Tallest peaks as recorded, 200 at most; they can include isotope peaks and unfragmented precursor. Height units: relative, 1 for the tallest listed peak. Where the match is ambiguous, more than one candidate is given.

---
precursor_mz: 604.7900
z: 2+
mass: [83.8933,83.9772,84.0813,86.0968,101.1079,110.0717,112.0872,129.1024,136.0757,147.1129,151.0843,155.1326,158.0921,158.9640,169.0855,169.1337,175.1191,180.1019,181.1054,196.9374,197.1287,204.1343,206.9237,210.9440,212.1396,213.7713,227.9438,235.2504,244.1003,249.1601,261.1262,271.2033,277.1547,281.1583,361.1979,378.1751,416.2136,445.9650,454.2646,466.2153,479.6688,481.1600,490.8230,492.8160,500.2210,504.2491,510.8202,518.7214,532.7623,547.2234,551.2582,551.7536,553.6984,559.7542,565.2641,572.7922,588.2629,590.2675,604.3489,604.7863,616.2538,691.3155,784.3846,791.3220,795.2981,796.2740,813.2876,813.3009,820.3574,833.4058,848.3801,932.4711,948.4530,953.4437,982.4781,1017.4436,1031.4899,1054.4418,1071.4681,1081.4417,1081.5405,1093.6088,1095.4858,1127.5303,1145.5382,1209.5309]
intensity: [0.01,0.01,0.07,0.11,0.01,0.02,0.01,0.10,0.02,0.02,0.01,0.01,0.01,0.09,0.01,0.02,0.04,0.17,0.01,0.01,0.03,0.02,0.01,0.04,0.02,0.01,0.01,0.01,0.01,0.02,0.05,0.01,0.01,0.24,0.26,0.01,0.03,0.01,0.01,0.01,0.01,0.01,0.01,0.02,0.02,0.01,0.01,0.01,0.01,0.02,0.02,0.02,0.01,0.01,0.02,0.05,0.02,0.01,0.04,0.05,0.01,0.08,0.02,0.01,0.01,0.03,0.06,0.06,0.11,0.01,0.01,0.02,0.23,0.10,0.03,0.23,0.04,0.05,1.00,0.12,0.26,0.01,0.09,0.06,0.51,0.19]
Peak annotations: 175.1191 y(1) +R, 361.1979 y(2) +W, 590.2675 y(4) +ND, 691.3155 y(5) +T, 820.3574 y(6) +E, 948.4530 y(7) +K, 1095.4858 y(8) +M(+15.99), 261.1262 b(2) +IM(+15.99), 848.3801 b(7), 158.0921 y(1)-NH3, 466.2153 y(7)-NH3++, 1031.4899 y(8)-CH4SO, 197.1287 b(2)-CH4SO, 454.2646 b(4)-CH4SO, 784.3846 b(7)-CH4SO, 572.7922 precursor-CH4SO++, 604.7863 precursor++, 84.0813 immonium K-NH3, 86.0968 immonium L/I, 101.1079 immonium K, 112.0872 immonium R-NH3
Sequence: IM(+15.99)KETNDWR - 0.99
Mods: oxidation on M2
Molecular formula: C51H81N15O17S
Precursor error: -0.1 ppm
Matched intensity: 25%
Protein: Putative membrane protein (NVIE_013870, A0A060HPZ7)
Location: 65-73
Organism: Nitrososphaera viennensis
Observed mass: 1207.565 Da

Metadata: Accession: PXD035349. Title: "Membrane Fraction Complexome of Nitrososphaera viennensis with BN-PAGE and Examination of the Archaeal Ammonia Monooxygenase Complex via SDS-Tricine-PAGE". Derived from Nitrososphaera viennensis EN76. Experimental condition: strain: EN76; material: membrane fraction; medium: freshwater medium with ammonium chloride and pyruvate; setting: continuous bioreactor culture; extract: n-dodecyl-beta-D-maltoside solubilised membrane proteins, gel bands. The peptides come from proteins digested with trypsin. The experiment used Q Exactive HF as its mass spectrometer. Charge deconvolution was applied to those fragments whose charge was readable.